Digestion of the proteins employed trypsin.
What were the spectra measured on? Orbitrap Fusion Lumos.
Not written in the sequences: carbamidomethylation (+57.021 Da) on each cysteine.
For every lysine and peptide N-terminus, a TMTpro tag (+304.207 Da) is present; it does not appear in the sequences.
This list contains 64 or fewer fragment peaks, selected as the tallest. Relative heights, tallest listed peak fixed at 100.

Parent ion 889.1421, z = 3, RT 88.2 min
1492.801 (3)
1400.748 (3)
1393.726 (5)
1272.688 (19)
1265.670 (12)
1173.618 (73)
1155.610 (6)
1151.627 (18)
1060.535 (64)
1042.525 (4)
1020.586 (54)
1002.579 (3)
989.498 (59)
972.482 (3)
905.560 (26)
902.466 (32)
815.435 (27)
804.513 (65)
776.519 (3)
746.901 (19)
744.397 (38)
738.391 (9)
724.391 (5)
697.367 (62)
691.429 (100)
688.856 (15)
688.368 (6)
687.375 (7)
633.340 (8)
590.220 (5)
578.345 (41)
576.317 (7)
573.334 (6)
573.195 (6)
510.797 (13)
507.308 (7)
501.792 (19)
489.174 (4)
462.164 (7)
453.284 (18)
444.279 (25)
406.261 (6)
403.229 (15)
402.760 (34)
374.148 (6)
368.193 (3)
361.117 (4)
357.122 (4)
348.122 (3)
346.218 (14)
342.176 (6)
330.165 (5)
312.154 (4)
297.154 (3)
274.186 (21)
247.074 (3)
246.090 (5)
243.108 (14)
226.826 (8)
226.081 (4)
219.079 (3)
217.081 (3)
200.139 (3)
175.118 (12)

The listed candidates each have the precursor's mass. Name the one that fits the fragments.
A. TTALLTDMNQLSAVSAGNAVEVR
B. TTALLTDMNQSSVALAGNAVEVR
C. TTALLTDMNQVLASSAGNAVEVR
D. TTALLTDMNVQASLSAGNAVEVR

C
Matched fragment ions of the b and y series: 20 for A, 19 for B, 24 for C and 20 for D.

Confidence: firm
Peak identities: 691.43 b4 | 1173.62 y12 | 804.51 b5 | 1060.54 y11 | 989.50 y10 | 1020.59 b7 | 578.35 b3 | 744.40 y7 | 902.47 y9 | 815.44 y8 | 905.56 b6 | 274.19 y2 | 1272.69 y13 | 1151.63 b8 | 403.23 y3 | 243.11 int(NQ) | 175.12 y1 | 1265.67 b9 | 462.16 int(TDMN) | 507.31 b2 | 687.38 y6 | 406.26 b1 | 573.33 y5 | 374.15 int(MNQ) | 342.18 int(NQV) | 1155.61 y12-H2O | 330.17 int(LTD) | 1393.73 b10 | 246.09 int(MN) | 1042.53 y11-H2O | 489.17 int(DMNQ) | 312.15 int(LTD-H2O) | 361.12 int(DMN) | 1400.75 y14 | 348.12 int(TDM) | 217.08 int(TD) | 247.07 int(DM) | 1492.80 b11 | 219.08 int(DM-CO) | 776.52 a5 | 1002.58 b7-H2O